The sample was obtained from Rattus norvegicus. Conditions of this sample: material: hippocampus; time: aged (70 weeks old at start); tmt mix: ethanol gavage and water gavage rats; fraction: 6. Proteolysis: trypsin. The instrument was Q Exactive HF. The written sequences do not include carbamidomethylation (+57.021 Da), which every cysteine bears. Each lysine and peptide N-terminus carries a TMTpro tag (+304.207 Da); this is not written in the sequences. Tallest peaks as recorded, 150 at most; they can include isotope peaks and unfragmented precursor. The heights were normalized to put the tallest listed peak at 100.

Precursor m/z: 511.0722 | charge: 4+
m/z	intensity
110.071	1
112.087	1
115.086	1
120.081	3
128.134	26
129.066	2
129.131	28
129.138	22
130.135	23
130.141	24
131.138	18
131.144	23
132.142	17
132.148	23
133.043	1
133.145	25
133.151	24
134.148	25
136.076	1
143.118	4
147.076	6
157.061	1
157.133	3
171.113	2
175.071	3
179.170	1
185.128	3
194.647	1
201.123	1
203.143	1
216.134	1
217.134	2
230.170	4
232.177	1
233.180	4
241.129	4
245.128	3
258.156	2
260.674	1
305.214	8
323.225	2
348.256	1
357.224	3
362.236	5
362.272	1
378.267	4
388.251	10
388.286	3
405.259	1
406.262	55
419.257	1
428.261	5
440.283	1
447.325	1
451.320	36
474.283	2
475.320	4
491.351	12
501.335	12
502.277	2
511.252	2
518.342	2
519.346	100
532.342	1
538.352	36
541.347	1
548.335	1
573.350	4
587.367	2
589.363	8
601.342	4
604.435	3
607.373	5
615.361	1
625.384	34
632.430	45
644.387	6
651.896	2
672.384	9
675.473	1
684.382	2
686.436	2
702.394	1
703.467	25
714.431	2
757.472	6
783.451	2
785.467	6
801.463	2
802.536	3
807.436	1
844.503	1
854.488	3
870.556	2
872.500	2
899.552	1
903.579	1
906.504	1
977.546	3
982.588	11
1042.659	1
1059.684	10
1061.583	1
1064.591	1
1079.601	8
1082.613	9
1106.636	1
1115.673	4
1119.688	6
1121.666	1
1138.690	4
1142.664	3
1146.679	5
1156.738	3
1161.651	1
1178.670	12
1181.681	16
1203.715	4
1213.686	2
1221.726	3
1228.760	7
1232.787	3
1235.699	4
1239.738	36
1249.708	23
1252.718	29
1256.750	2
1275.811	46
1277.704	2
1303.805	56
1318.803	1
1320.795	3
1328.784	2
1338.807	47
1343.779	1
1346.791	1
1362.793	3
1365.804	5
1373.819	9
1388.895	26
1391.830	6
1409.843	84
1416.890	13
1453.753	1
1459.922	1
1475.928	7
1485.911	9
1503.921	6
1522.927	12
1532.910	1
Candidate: TILAVTRPFISSK - 50% or TLLAVTRPFISSK - 50%
These differ only by I and L, which have the same mass.
Observed mass: 2040.260 Da
Fragment assignments for the leading candidate: 112.087: imm R-NH3 | 120.081: imm F | 128.134: tag reporter | 129.131: tag reporter | 129.138: tag reporter | 130.135: tag reporter | 130.141: tag reporter | 131.138: tag reporter | 131.144: tag reporter | 132.142: tag reporter | 132.148: tag reporter | 133.145: tag reporter | 133.151: tag reporter | 134.148: tag reporter | 143.118: internal AV-CO | 147.076: internal SS-CO | 157.061: internal SS-H2O | 157.133: internal LA-CO | 171.113: internal AV | 175.071: internal SS | 185.128: internal LA | 201.123: internal VT | 217.134: internal PF-CO | 245.128: internal PF | 258.156: internal TR | 260.674: y(2)-H2O++ | 305.214: intact tag | 357.224: internal VTR | 378.267: a(1) | 406.262: b(1) | 428.261: internal AVTR | 451.320: y(1) | 491.351: a(2) | 501.335: b(2)-H2O | 502.277: internal TRPF | 519.346: b(2) | 538.352: y(2) | 604.435: a(3) | 607.373: y(3)-H2O | 625.384: y(3) | 632.430: b(3) | 675.473: a(4) | 703.467: b(4) | 802.536: b(5) | 903.579: b(6) | 982.588: y(6) | 1042.659: b(7)-NH3 | 1059.684: b(7) | 1121.666: y(7)-NH3 | 1138.690: y(7) | 1156.738: b(8) | 1221.726: y(8)-H2O | 1239.738: y(8) | 1275.811: a(9) | 1303.805: b(9) | 1320.795: y(9)-H2O | 1338.807: y(9) | 1388.895: a(10) | 1391.830: y(10)-H2O | 1409.843: y(10) | 1416.890: b(10) | 1475.928: a(11) | 1485.911: b(11)-H2O | 1503.921: b(11) | 1522.927: y(11)